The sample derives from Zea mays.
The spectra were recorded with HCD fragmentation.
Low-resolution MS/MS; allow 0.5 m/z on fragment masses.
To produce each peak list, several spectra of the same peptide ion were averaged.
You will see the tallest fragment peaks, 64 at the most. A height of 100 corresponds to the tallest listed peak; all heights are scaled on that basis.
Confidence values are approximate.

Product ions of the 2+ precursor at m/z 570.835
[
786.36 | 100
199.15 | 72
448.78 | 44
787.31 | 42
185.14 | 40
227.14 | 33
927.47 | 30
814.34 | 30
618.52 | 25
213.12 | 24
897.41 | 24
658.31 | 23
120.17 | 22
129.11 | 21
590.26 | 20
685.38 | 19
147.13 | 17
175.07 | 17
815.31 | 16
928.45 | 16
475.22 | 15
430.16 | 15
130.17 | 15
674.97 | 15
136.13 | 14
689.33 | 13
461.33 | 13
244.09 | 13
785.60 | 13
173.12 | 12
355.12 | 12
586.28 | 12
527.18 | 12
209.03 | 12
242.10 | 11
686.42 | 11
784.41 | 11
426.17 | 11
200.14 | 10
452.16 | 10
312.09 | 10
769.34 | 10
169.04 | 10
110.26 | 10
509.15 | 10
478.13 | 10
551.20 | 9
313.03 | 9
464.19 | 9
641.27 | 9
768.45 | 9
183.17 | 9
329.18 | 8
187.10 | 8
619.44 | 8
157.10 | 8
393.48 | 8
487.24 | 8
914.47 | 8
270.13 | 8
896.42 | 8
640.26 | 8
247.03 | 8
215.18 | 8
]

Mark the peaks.
147.13 (y1) | 475.22 (y4) | 590.26 (y5) | 689.33 (y6) | 786.36 (y7) | 914.47 (y8) | 227.14 (b2) | 355.12 (b3) | 452.16 (b4) | 242.10 (y2-H2O) | 769.34 (y7-NH3) | 896.42 (y8-H2O) | 897.41 (y8-NH3) | 448.78 (y8-H2O^2) | 209.03 (b2-H2O) | 199.15 (a2) | 787.31 (y7 13C)

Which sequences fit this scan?
1. LLQPVDNTLK [confident]

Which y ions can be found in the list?
y1, y4, y5, y6, y7 and y8.

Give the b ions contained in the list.
b2, b3 and b4.

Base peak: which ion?
m/z 786.36, ion y7, the last 7 residues (PVDNTLK), charge 1+.

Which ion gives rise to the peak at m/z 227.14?
m/z 227.14 is due to b2, that is, the first 2 residues (LL), charge 1+.